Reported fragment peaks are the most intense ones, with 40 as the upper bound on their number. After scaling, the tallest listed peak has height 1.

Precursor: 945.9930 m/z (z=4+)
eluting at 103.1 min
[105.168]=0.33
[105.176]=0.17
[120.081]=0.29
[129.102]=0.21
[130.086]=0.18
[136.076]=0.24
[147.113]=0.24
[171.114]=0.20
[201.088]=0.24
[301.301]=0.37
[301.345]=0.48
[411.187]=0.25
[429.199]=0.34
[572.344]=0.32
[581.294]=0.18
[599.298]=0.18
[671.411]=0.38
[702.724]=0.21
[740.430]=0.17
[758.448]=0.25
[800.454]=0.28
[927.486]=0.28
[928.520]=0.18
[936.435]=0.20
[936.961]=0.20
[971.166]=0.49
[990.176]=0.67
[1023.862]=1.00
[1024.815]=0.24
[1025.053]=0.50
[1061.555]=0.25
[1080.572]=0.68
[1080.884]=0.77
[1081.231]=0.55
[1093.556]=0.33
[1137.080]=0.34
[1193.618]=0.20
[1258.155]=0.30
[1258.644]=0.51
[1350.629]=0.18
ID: EALDLGITGPEGIEISHPEELEAEATHRVITIANR (prob. 90%)
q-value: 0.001
Source protein: Dihydropyrimidinase-related protein 5 (Dpysl5, Q9EQF6)
Position in protein: 204-238
Protein's organism: Mus musculus
Order taken from the database: E1-A2, L3-D4, P10-I13, P18-R35
Annotated peaks:
ion	m/z
y28^3	1023.862
y30^3	1080.572
y27^3	990.176
y18^2	1025.053
y26^3	971.166
b4	429.199
y20^2	1137.080
y19^2	1093.556
y22^2	1258.155
b4-H2O	411.187
y29^3	1061.555
b2	201.088
internal-LG	171.114
y21^2	1193.618
b6-H2O	581.294
b6	599.298

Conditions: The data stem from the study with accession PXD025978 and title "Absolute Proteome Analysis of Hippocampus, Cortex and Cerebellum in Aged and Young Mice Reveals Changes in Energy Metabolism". The sample comes from Mus musculus. The enzyme used for digestion was trypsin. Note that the data were acquired on Q Exactive HF with HCD fragmentation.